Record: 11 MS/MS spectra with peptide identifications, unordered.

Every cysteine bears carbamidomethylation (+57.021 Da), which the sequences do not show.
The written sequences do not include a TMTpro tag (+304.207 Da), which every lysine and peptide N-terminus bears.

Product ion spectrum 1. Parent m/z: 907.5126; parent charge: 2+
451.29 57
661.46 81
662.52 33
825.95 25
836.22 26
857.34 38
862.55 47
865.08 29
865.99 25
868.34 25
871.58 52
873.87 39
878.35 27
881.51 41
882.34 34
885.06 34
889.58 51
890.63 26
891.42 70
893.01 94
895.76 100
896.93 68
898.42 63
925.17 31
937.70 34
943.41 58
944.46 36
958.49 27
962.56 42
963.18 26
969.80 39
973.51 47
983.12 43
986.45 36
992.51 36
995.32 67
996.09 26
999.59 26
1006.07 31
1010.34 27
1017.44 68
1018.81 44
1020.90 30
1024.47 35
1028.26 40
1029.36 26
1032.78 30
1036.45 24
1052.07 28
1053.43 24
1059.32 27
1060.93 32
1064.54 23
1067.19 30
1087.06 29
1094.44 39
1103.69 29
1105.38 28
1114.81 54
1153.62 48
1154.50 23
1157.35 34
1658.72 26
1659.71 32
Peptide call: ACMFEPLPIK
Probability correct: 0.90
Chemical formula: C71[13C]14H138N14[15N]4O20S2 | Share of listed intensity explained: 18% | Bond coverage: 3 of 9 | Species: Homo sapiens | Residues whose order the peaks leave open: A1-E5, P6-L7, P8-I9
Fragment ions:
y1	451.29
y3	661.46
y3 iso1	662.52
y5	871.58
prec-H2O++	898.42
b5	943.41
b5 iso1	944.46
b7	1153.62
b7 iso1	1154.50

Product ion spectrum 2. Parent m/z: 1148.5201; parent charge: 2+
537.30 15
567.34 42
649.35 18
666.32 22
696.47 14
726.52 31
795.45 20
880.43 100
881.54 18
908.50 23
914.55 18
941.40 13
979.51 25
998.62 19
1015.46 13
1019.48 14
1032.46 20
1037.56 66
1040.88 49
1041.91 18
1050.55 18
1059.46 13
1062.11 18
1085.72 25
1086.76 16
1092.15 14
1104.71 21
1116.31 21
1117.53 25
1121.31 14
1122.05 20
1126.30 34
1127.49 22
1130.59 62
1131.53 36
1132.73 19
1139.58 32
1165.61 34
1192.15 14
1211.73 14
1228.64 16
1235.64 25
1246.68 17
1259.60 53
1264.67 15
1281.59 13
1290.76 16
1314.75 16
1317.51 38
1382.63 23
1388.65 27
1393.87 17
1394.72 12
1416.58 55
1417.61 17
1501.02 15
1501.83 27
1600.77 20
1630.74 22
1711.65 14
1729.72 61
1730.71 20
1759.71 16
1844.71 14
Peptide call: FDESMTEDEIEEQSFR
Probability correct: 0.99
Chemical formula: C91[13C]7H147N21[15N]2O38S | Share of listed intensity explained: 37% | Bond coverage: 10 of 15 | Species: Homo sapiens | Residues whose order the peaks leave open: S4-M5, E7-D8, Q13-R16
Fragment ions:
y4	537.30
b2	567.34
y5-NH3	649.35
y5	666.32
b3	696.47
y6	795.45
y7	908.50
b5	914.55
b6	1015.46
y8-H2O	1019.48
y8	1037.56
prec-H2O++	1139.58
b8	1259.60
y10	1281.59
y11	1382.63
b9	1388.65
b10	1501.83
y13	1600.77
b11	1630.74
y14	1729.72
y14 iso1	1730.71
b12	1759.71
y15	1844.71

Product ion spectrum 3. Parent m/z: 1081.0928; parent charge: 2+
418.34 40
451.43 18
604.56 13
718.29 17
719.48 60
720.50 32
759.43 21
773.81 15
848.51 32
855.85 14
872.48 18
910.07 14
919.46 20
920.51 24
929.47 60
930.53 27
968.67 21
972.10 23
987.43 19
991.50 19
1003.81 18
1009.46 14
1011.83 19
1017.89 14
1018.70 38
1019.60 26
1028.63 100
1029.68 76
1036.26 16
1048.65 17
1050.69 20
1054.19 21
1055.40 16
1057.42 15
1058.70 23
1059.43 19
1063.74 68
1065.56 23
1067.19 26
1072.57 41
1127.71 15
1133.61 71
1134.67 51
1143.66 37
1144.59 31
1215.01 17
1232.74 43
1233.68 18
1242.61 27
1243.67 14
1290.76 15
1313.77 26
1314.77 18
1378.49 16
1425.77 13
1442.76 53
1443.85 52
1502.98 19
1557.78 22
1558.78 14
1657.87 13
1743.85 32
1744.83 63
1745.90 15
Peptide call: LSVDEAVDVGLVNEELR
Probability correct: 0.99
Chemical formula: C87[13C]7H158N22[15N]2O33 | Share of listed intensity explained: 64% | Bond coverage: 11 of 16 | Species: Homo sapiens | Residues whose order the peaks leave open: S2-V3, V12-E14, E15-R17
Fragment ions:
b1	418.34
b3	604.56
b4	719.48
b4 iso1	720.50
y6	759.43
b5	848.51
y7	872.48
b6	919.46
y8	929.47
y8 iso1	930.53
b7	1018.70
b7 iso1	1019.60
y9	1028.63
y9 iso1	1029.68
b8	1133.61
b8 iso1	1134.67
y10	1143.66
y10 iso1	1144.59
b9	1232.74
b9 iso1	1233.68
y11	1242.61
y11 iso1	1243.67
y12	1313.77
y12 iso1	1314.77
y13-NH3	1425.77
y13	1442.76
y13 iso1	1443.85
y14	1557.78
y14 iso1	1558.78
y16	1743.85
b14	1744.83
b14 iso1	1745.90

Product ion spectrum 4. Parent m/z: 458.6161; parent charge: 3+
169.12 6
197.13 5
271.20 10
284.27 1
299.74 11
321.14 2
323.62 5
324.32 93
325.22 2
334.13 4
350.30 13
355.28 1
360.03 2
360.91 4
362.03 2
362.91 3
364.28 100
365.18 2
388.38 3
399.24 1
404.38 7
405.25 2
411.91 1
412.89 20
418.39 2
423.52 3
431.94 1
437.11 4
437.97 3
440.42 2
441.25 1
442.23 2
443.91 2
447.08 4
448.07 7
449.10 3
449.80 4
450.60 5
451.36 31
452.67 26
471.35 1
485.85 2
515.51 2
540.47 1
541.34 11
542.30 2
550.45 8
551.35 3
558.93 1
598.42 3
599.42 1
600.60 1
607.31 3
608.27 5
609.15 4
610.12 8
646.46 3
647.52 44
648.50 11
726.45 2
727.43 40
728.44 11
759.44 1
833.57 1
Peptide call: VHGEPVK
Probability correct: 0.99
Chemical formula: C50[13C]14H106N12[15N]4O16 | Share of listed intensity explained: 76% | Bond coverage: 6 of 6 | Species: Homo sapiens | Residues whose order the peaks leave open: none
Fragment ions:
b2++	271.20
b3++	299.74
y6+++ or y3++	324.32
b4++	364.28
b1	404.38
b1 iso1	405.25
b5++	412.89
y1	451.36
prec-H2O+++	452.67
b2	541.34
b2 iso1	542.30
y2	550.45
y2 iso1	551.35
b3	598.42
b3 iso1	599.42
y3	647.52
y3 iso1	648.50
b4	727.43
b4 iso1	728.44
y5	833.57

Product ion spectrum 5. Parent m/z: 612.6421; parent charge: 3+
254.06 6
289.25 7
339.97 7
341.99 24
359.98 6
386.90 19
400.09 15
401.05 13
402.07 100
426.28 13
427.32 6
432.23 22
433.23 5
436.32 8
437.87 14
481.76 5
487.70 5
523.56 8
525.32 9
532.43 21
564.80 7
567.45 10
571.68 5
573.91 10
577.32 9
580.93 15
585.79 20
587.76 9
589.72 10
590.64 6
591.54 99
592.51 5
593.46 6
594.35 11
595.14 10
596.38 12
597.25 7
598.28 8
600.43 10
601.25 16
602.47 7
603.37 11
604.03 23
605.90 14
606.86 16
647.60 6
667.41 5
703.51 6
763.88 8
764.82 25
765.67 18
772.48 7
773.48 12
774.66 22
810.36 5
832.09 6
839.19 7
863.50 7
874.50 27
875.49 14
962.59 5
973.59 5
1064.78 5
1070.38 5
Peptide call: GAVGNCVTTM[Oxidation]VHNR
Probability correct: 0.99
Chemical formula: C68[13C]7H127N23[15N]2O24S2 | Share of listed intensity explained: 23% | Bond coverage: 7 of 13 | Species: Homo sapiens | Residues whose order the peaks leave open: G1-N5, T9-M10, N13-R14
Fragment ions:
y2	289.25
y3	426.28
y7++	437.87
y4	525.32
b3 or b8++	532.43
y9++	567.45
b9-H2O++	573.91
prec-H2O+++	606.86
b5	703.51
y6	773.48
b12++	774.66
b6	863.50
y7	874.50
y7 iso1	875.49
b7	962.59
y8	973.59

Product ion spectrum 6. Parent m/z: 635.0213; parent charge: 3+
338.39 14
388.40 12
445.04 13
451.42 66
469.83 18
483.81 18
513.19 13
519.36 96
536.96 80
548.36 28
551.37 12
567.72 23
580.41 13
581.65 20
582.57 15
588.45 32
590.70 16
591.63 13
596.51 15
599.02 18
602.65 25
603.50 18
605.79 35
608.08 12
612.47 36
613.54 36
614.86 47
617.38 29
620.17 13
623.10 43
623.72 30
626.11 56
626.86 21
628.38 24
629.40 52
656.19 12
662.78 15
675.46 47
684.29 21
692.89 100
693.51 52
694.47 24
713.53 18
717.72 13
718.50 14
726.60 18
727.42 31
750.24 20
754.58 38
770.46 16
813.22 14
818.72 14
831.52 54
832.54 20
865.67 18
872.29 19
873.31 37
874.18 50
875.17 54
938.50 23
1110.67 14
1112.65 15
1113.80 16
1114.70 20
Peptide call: VDPSQPSNVSHK
Probability correct: 0.99
Chemical formula: C70[13C]14H137N19[15N]4O26 | Share of listed intensity explained: 34% | Bond coverage: 6 of 11 | Species: Homo sapiens | Residues whose order the peaks leave open: V1-D2, P3-Q5, P6-S7, N8-V9
Fragment ions:
y3++	338.39
y5++	445.04
y1	451.42
b2	519.36
y7++	536.96
y2	588.45
b9++	614.86
prec-H2O+++	629.40
y3	675.46
y10++	692.89
b5	831.52
b5 iso1	832.54

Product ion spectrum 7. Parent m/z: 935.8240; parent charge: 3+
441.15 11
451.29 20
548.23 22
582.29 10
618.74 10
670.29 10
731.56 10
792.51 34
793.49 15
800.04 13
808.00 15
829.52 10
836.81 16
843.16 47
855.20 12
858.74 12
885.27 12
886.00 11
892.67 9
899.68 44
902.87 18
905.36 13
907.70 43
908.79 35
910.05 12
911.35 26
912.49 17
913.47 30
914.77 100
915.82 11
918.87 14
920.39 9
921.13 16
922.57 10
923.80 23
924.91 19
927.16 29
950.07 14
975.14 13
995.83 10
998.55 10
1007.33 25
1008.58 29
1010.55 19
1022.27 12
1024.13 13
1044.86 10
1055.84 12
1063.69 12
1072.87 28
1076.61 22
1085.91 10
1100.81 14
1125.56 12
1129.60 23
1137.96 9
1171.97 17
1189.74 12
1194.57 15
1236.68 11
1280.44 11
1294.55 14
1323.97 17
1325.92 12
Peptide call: SEPFFPNIDFDAITDPIMK
Probability correct: 0.90
Chemical formula: C118[13C]14H199N23[15N]4O37S | Share of listed intensity explained: 23% | Bond coverage: 7 of 18 | Species: Homo sapiens | Residues whose order the peaks leave open: S1-I8, D9-A12, P16-I17
Fragment ions:
y1	451.29
y2	582.29
y4	792.51
y4 iso1	793.49
b12++	843.16
b13++	899.68
y5	907.70
b14++	950.07
y6	1008.58
b8	1236.68

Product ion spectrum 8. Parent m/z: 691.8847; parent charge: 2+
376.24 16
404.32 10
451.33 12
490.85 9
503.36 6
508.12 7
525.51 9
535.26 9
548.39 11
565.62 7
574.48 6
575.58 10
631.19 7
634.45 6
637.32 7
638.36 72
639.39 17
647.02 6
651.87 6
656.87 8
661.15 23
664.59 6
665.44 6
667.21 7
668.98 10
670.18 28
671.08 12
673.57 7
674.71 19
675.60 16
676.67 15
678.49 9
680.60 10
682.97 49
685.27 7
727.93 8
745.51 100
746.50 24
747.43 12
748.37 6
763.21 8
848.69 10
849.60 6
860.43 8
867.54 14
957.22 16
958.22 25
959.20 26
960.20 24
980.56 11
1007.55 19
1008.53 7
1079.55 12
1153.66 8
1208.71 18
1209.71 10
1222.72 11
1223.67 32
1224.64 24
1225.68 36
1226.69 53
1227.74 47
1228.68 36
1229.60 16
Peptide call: AFDTQLVER
Probability correct: 0.99
Chemical formula: C55[13C]7H100N14[15N]2O19 | Share of listed intensity explained: 35% | Bond coverage: 7 of 8 | Species: Homo sapiens | Residues whose order the peaks leave open: T4-Q5
Fragment ions:
b1	376.24
b3	638.36
b3 iso1	639.39
prec-H2O++	682.97
y6	745.51
y6 iso1	746.50
y7	860.43
b5	867.54
b6	980.56
y8	1007.55
y8 iso1	1008.53
b7	1079.55
b8	1208.71
b8 iso1	1209.71

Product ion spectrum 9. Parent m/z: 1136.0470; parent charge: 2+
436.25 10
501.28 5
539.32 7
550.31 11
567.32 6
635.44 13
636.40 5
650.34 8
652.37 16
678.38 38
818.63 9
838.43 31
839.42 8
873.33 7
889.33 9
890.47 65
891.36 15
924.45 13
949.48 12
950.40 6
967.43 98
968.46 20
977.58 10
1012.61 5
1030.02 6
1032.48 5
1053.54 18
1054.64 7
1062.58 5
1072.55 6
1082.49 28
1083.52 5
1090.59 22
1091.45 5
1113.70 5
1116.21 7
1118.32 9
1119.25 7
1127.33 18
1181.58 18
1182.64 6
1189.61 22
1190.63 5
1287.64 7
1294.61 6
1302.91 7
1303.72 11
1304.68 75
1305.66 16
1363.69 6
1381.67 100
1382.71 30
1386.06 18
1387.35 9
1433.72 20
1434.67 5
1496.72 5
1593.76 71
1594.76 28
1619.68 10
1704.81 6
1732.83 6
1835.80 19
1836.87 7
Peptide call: MNQPDSIVDEGELCFGR
Probability correct: 0.99
Chemical formula: C89[13C]7H152N24[15N]2O33S2 | Share of listed intensity explained: 83% | Bond coverage: 12 of 16 | Species: Homo sapiens | Residues whose order the peaks leave open: G11-E12, C14-R17
Fragment ions:
b1	436.25
y4	539.32
b2	550.31
a3	650.34
y5	652.37
b3	678.38
y7	838.43
y7 iso1	839.42
b5-NH3	873.33
b5	890.47
b5 iso1	891.36
a6 or y8-H2O	949.48
y8	967.43
y8 iso1	968.46
b6	977.58
a7	1062.58
b7-H2O	1072.55
y9	1082.49
y9 iso1	1083.52
b7	1090.59
b7 iso1	1091.45
prec-H2O++	1127.33
y10	1181.58
y10 iso1	1182.64
b8	1189.61
b8 iso1	1190.63
b9-NH3	1287.64
y11	1294.61
b9	1304.68
b9 iso1	1305.66
y12-H2O	1363.69
y12	1381.67
y12 iso1	1382.71
b10	1433.72
b10 iso1	1434.67
y13	1496.72
y14	1593.76
y14 iso1	1594.76
b12	1619.68
b13	1732.83
y16	1835.80
y16 iso1	1836.87

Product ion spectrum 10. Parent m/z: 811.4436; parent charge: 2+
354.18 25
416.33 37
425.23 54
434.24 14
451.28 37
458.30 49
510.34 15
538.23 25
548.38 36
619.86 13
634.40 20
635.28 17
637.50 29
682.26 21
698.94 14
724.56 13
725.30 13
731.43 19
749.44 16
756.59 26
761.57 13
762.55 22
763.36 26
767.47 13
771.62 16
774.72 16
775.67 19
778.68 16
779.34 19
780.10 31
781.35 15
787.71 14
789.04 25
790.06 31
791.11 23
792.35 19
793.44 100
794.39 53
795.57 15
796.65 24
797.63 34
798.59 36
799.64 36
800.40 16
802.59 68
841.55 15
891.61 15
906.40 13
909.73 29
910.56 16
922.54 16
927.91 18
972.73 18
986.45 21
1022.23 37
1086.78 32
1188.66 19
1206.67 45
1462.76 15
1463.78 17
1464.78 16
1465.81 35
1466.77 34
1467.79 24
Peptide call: ESLEQSIDQLR
Probability correct: 0.90
Chemical formula: C62[13C]7H117N17[15N]2O25 | Share of listed intensity explained: 17% | Bond coverage: 5 of 10 | Species: Homo sapiens | Residues whose order the peaks leave open: S2-L3, S6-D8, Q9-R11
Fragment ions:
y3	416.33
b1	434.24
b3	634.40
y6	731.43
b4	763.36
prec-H2O++	802.59
y7-H2O	841.55
b5	891.61
y10 or b8-H2O	1188.66
b8	1206.67

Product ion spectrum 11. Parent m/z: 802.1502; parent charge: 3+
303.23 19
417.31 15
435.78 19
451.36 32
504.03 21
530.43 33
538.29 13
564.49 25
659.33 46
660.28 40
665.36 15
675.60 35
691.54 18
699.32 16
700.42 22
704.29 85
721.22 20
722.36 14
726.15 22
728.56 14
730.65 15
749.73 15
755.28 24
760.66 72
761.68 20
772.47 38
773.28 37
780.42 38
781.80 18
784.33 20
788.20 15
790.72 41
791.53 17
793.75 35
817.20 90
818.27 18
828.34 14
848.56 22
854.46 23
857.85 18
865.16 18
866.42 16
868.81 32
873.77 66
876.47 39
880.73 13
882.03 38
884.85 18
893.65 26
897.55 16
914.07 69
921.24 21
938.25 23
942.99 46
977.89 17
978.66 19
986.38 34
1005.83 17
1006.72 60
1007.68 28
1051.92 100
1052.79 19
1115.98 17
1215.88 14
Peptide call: IAQLYLPFVGLLLENIQR
Probability correct: 0.90
Chemical formula: C108[13C]7H187N25[15N]2O28 | Share of listed intensity explained: 42% | Bond coverage: 11 of 17 | Species: Homo sapiens | Residues whose order the peaks leave open: I1-L4, P7-V9, N15-I16
Fragment ions:
y2	303.23
y4	530.43
y5	659.33
b9++	675.60
b10++	704.29
b4	730.65
b11++	760.66
y6	772.47
b12++	817.20
b13++	873.77
b5	893.65
b14++	938.25
b15-H2O++	986.38
b6	1006.72
b6 iso1	1007.68
b16++	1051.92
b17++	1115.98

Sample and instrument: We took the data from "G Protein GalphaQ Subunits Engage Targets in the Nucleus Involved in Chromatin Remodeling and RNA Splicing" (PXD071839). The sample was taken from Homo sapiens. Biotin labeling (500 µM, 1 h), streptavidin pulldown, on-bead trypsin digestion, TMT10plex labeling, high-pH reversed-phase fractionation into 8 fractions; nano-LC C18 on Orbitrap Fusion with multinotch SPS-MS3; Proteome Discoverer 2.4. Conditions of this sample: strain: HEK293A; material: cells; extract: streptavidin pulldown of biotinylated proteins; multiplexed conditions: Galphaq(Q209L)-TurboID, Galphaq(wild type)-TurboID, TurboID-CaaX control. Proteolytic enzyme: trypsin. Instrument = Orbitrap Fusion; fragmentation = CID. Fragments were measured at unit resolution, so match them within 0.5 m/z.